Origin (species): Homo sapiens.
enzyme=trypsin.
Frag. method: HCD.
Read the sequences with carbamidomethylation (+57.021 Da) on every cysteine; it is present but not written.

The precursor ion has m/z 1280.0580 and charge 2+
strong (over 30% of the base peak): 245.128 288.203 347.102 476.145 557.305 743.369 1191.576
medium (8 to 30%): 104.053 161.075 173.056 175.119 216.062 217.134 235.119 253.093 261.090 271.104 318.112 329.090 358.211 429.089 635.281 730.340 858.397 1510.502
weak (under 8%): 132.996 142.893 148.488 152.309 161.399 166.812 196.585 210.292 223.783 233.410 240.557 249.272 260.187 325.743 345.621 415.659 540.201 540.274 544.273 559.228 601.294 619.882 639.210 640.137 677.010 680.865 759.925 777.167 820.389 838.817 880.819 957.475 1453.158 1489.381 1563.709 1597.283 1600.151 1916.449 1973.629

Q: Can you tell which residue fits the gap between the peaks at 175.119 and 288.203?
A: Observed 113.084, residue mass 113.084, matched to leucine or isoleucine (L/I).

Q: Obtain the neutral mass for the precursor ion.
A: With 1.00728 as the proton mass, (m/z − 1.00728) × 2 = 2558.101 Da.

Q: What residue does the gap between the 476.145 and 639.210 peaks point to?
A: The match is tyrosine (Y): gap 163.065, residue mass 163.063.

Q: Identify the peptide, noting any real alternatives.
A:
#1 [+43.0058]-DGMEYPFIGEGEPHVDGEPGDLR	almost certain

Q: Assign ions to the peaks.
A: 104.053 imm M | 173.056 internal DG | 175.119 y1 | 216.062 b2 | 217.134 internal PF-CO | 235.119 internal PH | 245.128 internal PF | 261.090 internal ME | 288.203 y2 | 318.112 internal GME | 329.090 b3-H2O | 347.102 b3 | 358.211 internal PFI | 476.145 b4 | 540.274 y5-NH3 | 544.273 internal PFIGE | 557.305 y5 | 601.294 internal PFIGEG | 635.281 internal PHVDGE | 639.210 b5 | 743.369 y7 | 858.397 y8 | 1191.576 y11 | 1563.709 y15

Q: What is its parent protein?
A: DnaJ homolog subfamily B member 11 (DNAJB11, Q9UBS4), residues 218 to 240.